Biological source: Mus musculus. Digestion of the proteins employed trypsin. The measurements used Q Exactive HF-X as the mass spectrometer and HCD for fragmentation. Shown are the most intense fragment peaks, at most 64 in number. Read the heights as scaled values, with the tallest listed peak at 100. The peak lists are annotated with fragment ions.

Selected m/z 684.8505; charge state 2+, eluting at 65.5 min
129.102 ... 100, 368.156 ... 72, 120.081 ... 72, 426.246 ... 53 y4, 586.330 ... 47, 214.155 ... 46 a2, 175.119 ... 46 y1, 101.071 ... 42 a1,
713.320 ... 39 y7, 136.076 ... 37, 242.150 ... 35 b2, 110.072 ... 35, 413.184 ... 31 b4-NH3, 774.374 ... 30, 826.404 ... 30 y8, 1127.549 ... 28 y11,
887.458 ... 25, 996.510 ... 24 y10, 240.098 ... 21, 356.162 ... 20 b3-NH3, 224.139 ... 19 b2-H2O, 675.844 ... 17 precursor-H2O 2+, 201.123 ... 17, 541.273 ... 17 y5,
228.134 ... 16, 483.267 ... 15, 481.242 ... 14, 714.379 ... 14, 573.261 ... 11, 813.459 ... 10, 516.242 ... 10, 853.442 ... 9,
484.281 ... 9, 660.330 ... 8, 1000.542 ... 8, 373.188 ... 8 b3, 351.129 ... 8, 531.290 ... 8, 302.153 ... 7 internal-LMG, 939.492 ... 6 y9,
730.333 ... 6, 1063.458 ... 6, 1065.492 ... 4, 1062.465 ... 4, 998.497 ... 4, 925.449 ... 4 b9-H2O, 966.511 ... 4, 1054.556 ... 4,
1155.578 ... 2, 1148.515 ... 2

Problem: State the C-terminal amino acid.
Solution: That is arginine (R).

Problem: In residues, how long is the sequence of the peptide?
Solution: Peptide length = 13 residues.

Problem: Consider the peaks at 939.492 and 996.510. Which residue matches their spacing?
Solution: Difference 57.018, in line with glycine (G) (residue mass 57.021).

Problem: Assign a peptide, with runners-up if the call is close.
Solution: QLMGLLGDDGPPR - very strong, 99%

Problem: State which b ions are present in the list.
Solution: b2 and b3.

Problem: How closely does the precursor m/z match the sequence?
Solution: Against the calculated m/z of 684.8506, the error is -0.2 ppm.

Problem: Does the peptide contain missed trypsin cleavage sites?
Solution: No missed cleavages.

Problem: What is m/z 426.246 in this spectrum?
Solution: m/z 426.246 is identified as y4, representing the last 4 residues (GPPR), charge 1+.